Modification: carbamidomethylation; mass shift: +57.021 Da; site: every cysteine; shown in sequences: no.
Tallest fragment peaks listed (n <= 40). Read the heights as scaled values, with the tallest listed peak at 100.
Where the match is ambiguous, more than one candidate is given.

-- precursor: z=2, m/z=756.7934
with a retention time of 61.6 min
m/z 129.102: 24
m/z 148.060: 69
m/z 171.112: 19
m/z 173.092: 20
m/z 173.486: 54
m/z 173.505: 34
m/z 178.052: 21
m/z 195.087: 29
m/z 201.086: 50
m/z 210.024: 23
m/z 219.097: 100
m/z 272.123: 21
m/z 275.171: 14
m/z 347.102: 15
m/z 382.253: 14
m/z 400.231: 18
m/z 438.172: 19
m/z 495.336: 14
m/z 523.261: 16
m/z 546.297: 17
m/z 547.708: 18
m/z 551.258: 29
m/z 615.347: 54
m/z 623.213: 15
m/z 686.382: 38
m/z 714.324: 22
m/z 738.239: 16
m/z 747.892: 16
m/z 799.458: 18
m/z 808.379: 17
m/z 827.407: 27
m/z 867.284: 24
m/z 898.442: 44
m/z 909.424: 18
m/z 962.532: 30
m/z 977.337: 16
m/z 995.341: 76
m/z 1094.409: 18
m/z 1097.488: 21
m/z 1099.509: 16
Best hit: FECGEDEQVAEAE - 99%
Molecular formula: C61H89N15O28S
Theoretical neutral mass: 1511.5722 Da
Error: +0.0 ppm
Intensity explained: 37%
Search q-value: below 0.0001
Taxon: Mus musculus
Precursor neutral mass: 1511.572 Da
Order taken from the database: F1-E5, A10-E11
Annotation:
148.060 y1
219.097 y2
623.213 b5
738.239 b6
867.284 b7
995.341 b8
1094.409 b9
201.086 y2-18
977.337 b8-18
272.123 int(AEA)
347.102 int(ECG)
Probably mixed in: HGNEIYIAPSGVQK, charge 2, m/z 756.89; its peaks: b2 195.087, y2 275.171, b4 438.172, b5 551.258, y6 615.347, y7 686.382, b6 714.324, b7 827.407, b8 898.442, y9 962.532

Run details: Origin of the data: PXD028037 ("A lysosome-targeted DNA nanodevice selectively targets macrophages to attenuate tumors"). The sample analysed here came from Mus musculus. The sample was digested using trypsin. Instrument: Orbitrap Fusion Lumos; fragmentation: HCD.